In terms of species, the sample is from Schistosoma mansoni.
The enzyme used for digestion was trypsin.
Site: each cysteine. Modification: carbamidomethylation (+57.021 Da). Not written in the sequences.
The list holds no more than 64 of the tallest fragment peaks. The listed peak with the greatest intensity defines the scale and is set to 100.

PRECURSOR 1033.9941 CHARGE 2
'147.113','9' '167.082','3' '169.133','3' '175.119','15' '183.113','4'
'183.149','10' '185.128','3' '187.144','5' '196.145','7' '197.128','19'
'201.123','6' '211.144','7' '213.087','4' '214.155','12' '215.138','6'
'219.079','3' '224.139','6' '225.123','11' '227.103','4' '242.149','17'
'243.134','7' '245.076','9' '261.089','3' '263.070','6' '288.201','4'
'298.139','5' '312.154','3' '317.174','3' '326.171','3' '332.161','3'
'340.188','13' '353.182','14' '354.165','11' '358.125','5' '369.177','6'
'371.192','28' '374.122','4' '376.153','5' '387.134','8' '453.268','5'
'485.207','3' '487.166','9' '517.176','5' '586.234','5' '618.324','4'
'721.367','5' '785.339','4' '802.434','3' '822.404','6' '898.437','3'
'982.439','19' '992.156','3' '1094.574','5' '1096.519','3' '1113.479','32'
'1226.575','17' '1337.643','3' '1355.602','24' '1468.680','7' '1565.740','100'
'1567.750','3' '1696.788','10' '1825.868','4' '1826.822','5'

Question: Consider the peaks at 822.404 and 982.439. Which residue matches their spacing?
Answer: The separation is 160.035, consistent with cysteine (C) with carbamidomethylation at residue mass 160.031.

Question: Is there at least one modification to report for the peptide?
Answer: No modifications to list.

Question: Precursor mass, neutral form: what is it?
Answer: The expression (m/z − 1.00728) × 2 evaluates to 2065.974 Da.

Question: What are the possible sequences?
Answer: QLEMPIEIMCTATCITR (very strong, 99%)

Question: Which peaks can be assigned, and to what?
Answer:
y1	175.119
y6	721.367
y7	822.404
y8	982.439
y9	1113.479
y10	1226.575
y11	1355.602
y12	1468.680
y13	1565.740
y14	1696.788
b2	242.149
b3	371.192
b2-H2O	224.139
b2-NH3	225.123
b3-H2O	353.182
b3-NH3	354.165
b4-NH3	485.207
a2	214.155
internal PI-CO	183.149
internal IT-CO	187.144
internal IT-H2O	197.128
internal PI	211.144
internal IT	215.138
internal LE	243.134
internal EM	261.089
internal PIE	340.188
internal PIEI	453.268